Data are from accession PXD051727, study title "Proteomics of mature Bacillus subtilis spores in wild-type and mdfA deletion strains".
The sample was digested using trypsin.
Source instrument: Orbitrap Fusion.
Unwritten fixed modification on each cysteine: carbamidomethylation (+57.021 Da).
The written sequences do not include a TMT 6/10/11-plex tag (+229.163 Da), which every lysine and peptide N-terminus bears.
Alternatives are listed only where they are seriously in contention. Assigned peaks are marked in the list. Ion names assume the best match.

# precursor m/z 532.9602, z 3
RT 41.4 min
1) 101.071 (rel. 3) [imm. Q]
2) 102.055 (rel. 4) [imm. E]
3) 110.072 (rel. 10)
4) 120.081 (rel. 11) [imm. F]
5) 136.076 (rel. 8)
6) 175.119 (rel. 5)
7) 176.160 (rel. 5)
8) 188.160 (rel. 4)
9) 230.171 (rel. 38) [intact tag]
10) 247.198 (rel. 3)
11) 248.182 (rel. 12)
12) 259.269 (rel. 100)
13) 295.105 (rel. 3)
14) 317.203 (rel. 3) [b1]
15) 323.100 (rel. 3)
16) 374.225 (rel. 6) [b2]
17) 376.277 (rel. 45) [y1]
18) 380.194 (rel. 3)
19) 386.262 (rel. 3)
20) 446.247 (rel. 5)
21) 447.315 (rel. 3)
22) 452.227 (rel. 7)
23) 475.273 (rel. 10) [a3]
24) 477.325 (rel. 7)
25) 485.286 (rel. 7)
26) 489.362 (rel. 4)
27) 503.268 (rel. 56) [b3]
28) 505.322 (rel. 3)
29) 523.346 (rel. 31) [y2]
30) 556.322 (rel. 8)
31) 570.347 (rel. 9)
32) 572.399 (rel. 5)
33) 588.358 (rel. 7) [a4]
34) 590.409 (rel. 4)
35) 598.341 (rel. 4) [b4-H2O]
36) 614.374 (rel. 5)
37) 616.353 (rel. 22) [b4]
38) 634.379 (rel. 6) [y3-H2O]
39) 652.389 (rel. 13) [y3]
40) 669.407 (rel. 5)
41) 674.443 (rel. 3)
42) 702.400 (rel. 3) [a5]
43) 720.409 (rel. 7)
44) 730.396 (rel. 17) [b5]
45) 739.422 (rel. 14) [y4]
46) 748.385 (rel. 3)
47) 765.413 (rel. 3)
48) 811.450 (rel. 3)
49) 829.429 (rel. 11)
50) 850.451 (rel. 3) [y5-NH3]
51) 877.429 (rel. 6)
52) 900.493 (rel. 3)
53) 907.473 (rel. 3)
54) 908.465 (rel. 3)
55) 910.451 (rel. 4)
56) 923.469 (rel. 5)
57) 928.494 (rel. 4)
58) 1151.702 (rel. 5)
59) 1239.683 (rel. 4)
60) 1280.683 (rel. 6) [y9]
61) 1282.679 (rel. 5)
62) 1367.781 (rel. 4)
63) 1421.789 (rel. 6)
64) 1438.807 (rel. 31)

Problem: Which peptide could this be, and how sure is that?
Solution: SGEINQSEFK - 99%

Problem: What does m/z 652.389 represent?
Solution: The annotation at m/z 652.389 is y3, which stands for the last 3 residues (EFK), charge 1+.

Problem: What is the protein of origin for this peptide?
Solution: UPF0053 protein YhdP (yhdP, O07585), residues 194 to 203.

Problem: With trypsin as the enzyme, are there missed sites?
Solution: No missed cleavages.